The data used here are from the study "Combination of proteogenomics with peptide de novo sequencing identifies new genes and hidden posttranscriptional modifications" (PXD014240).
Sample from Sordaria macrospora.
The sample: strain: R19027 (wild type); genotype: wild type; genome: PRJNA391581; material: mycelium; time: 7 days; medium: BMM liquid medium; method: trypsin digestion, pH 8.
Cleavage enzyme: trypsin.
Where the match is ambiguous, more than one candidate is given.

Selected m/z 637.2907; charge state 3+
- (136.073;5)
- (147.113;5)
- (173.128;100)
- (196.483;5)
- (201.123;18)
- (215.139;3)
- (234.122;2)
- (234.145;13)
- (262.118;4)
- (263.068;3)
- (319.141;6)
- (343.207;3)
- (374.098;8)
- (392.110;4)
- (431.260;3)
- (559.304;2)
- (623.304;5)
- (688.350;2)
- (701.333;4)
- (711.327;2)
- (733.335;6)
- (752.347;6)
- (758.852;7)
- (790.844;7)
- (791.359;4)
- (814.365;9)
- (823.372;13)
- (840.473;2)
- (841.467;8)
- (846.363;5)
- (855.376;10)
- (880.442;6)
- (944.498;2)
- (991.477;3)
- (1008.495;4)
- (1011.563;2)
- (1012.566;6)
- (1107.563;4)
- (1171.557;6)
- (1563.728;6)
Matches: {"SLEDM[+15.9949]FYQKEM[+15.9949]EISK": "secure, 99%"}
Mods: oxidation on M5 and oxidation on M11
Formula: C82H128N18O30S2
Precursor error: +0.9 ppm
Explained intensity: 79%
Precursor neutral mass: 1908.850 Da
Fragment ions:
- (136.073;5) = Y immonium
- (147.113;5) = y1
- (173.128;100) = a2
- (196.483;5) = ?
- (201.123;18) = b2
- (215.139;3) = ?
- (234.122;2) = ?
- (234.145;13) = y2
- (262.118;4) = ?
- (263.068;3) = internal DM[+15.9949]
- (319.141;6) = ?
- (343.207;3) = ?
- (374.098;8) = internal EDM[+15.9949]-H2O
- (392.110;4) = internal EDM[+15.9949]
- (431.260;3) = ?
- (559.304;2) = y5-CH4SO
- (623.304;5) = y5
- (688.350;2) = y6-CH4SO
- (701.333;4) = y11-CH4SO(2+)
- (711.327;2) = ?
- (733.335;6) = y11(2+)
- (752.347;6) = y6
- (758.852;7) = y12-CH4SO(2+)
- (790.844;7) = y12(2+)
- (791.359;4) = ?
- (814.365;9) = ?
- (823.372;13) = y13-CH4SO(2+)
- (840.473;2) = ?
- (841.467;8) = ?
- (846.363;5) = y13-H2O(2+)
- (855.376;10) = y13(2+)
- (880.442;6) = y7
- (944.498;2) = y8-CH4SO
- (991.477;3) = y8-NH3
- (1008.495;4) = y8
- (1011.563;2) = ?
- (1012.566;6) = ?
- (1107.563;4) = y9-CH4SO
- (1171.557;6) = y9
- (1563.728;6) = ?